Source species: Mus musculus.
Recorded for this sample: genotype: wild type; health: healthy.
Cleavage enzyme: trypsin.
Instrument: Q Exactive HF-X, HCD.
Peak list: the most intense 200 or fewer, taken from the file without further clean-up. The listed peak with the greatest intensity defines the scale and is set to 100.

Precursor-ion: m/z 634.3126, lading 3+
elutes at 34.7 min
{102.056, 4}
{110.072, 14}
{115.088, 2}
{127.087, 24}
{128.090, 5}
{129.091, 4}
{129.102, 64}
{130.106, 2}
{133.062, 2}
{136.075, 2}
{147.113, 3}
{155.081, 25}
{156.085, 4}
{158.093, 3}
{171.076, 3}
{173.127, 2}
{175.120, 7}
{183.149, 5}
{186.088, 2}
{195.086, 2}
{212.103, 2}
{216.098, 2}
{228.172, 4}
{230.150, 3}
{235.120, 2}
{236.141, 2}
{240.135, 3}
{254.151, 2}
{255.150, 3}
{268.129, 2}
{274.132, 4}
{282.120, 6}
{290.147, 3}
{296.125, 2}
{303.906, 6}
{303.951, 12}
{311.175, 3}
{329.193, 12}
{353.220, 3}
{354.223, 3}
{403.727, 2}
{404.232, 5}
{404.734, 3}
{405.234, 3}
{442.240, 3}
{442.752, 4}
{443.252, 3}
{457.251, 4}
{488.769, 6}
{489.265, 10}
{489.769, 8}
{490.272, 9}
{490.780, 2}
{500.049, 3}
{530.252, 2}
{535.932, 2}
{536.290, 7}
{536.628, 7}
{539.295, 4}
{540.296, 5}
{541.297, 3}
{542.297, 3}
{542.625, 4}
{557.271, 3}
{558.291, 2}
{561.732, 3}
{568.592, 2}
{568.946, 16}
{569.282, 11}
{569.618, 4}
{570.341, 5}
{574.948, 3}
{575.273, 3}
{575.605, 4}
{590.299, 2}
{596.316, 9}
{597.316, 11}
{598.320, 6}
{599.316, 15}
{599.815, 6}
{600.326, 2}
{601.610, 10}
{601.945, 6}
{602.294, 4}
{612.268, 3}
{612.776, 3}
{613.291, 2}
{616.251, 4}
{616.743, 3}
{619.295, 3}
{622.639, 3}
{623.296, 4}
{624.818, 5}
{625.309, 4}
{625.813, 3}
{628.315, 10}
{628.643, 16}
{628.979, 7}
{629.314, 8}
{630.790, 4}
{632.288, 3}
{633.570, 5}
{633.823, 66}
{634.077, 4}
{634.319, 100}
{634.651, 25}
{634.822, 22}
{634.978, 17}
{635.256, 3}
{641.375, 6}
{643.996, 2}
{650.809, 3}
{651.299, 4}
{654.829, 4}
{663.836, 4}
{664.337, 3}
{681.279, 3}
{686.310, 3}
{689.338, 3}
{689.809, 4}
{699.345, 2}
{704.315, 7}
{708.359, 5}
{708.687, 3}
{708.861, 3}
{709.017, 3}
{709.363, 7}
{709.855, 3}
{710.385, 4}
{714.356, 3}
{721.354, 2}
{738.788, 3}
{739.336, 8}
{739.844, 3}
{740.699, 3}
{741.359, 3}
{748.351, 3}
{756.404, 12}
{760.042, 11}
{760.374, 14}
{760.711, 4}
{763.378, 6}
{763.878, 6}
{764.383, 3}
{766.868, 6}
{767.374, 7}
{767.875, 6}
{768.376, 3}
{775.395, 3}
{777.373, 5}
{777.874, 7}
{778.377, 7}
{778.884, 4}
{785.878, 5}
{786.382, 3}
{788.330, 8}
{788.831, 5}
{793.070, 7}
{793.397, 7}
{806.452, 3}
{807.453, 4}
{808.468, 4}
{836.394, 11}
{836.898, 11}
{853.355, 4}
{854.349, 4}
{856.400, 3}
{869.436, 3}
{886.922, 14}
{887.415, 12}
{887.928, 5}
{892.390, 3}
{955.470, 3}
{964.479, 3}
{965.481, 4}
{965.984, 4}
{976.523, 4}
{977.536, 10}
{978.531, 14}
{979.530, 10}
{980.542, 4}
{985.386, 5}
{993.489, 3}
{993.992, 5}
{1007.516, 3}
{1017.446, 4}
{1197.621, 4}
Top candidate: KTTEDEPSEKDALQPGR, probability 0.99
Intensity explained: 29%
Bond coverage: 13 of 16
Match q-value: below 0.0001
Protein match: Fructose-1,6-bisphosphatase isozyme 2 (Fbp2, P70695)
Taxon: Mus musculus
Precursor neutral mass: 1899.916 Da
Fragment matches: E immonium 102.06 | y1-NH3 158.09 | y1 175.12 | b2 230.15 | y3 329.19 | y8++ 442.75 | y8++ isotope 443.25 | y4 457.25 | y5 570.34 | b5 575.27 | y11++ 599.32 | y11++ isotope 599.82 | prec-H2O+++ 628.32 | prec-NH3+++ 628.64 | prec-NH3+++ isotope 628.98 | prec-NH3+++ 2nd isotope 629.31 | b11++ 630.79 | prec+++ 634.32 | prec+++ isotope 634.65 | y6 641.38 | y12-H2O++ 654.83 | y12++ 663.84 | y12++ isotope 664.34 | b6-H2O 686.31 | b6 704.32 | y13++ 721.35 | y7 756.40 | y14-NH3++ 777.37 | b14-H2O++ 777.87 | b14-H2O++ isotope 778.38 | b14-H2O++ 2nd isotope 778.88 | y14++ 785.88 | y14++ isotope 786.38 | y15++ 836.39 | y15++ isotope 836.90 | y16++ 886.92 | b9 1017.45 | y11 1197.62